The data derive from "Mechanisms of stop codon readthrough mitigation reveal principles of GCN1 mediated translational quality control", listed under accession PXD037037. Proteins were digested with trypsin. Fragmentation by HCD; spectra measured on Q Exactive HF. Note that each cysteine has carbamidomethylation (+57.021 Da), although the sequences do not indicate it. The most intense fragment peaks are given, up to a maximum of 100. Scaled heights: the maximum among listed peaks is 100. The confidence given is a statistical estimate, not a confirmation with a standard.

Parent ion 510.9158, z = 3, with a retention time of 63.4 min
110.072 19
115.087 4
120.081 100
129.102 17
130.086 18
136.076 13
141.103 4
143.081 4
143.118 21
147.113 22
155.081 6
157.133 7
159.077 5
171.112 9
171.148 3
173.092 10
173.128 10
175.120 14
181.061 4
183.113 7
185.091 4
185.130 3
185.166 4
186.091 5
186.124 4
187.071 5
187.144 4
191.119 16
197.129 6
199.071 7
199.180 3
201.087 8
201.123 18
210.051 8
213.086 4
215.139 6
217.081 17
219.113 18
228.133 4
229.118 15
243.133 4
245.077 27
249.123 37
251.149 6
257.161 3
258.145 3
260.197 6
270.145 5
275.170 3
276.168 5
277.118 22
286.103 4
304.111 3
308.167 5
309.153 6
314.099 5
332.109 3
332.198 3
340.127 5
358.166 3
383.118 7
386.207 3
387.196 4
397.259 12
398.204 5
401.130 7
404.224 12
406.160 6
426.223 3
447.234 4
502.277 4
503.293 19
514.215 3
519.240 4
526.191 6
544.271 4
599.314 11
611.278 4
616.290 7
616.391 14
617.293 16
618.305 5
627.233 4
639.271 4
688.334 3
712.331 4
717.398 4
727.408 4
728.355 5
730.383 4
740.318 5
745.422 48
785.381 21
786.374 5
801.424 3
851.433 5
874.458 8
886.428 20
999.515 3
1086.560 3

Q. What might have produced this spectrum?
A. IDESSLTGESDHIK, secure

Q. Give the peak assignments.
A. 147.11 (y1) | 785.38 (y7) | 886.43 (y8) | 110.07 (Imm-H) | 201.12 (a2) | 130.09 (y1-NH3) | 129.10 (y1-H2O) | 229.12 (b2) | 397.26 (y3) | 599.31 (y5) | 260.20 (y2) | 728.36 (y6) | 999.52 (y9) | 514.22 (b5-H2O) | 1086.56 (y10) | 358.17 (b3)

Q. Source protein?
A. Plasma membrane calcium-transporting ATPase mca-1 (mca-1, G5EFR6, Caenorhabditis elegans), residues 267 to 280.

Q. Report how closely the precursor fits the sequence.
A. +3.0 ppm, based on a calculated m/z of 510.9143.